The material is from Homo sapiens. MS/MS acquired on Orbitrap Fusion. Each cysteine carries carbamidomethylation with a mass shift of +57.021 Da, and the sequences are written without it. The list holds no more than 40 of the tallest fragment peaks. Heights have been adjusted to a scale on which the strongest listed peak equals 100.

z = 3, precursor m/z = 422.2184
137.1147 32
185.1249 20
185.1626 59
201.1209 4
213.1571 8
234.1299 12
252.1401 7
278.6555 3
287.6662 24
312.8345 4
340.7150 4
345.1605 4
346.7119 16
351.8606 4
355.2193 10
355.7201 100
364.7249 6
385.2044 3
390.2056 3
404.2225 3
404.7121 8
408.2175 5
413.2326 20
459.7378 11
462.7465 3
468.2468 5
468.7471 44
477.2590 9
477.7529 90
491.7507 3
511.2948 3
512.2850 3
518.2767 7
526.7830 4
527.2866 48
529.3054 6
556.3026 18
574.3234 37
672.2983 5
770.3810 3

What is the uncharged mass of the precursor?
Neutral mass: 1263.633 Da; formula: (m/z − 1.00728) × 3.

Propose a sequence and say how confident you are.
LVEDK[Label:13C(6)15N(2)]PGS[Phospho]R[Label:13C(6)15N(4)]R[Label:13C(6)15N(4)], probability 99%

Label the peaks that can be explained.
| m/z | ion |
|---|---|
| 355.7201 | y6-H3PO4++ |
| 477.7529 | y8-H3PO4++ |
| 185.1626 | a2+ |
| 527.2866 | y9-H3PO4++ |
| 574.3234 | y5-H3PO4+ |
| 287.6662 | y5-H3PO4++ |
| 413.2326 | y7-H3PO4++ |
| 185.1249 | y1+ |
| 213.1571 | b2+ |
| 404.7121 | y6++ |
| 252.1401 | int DK[Label:13C(6)15N(2)] |
| 672.2983 | y5+ |

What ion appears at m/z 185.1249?
m/z 185.1249, ion y1+, the last residue (R), charge 1+.

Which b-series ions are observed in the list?
b2.

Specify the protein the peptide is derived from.
Serine/arginine-rich splicing factor 4 (SRSF4, Q08170), residues 172 to 181.

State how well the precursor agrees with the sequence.
The error is +0.2 ppm, given a calculated m/z of 422.2183.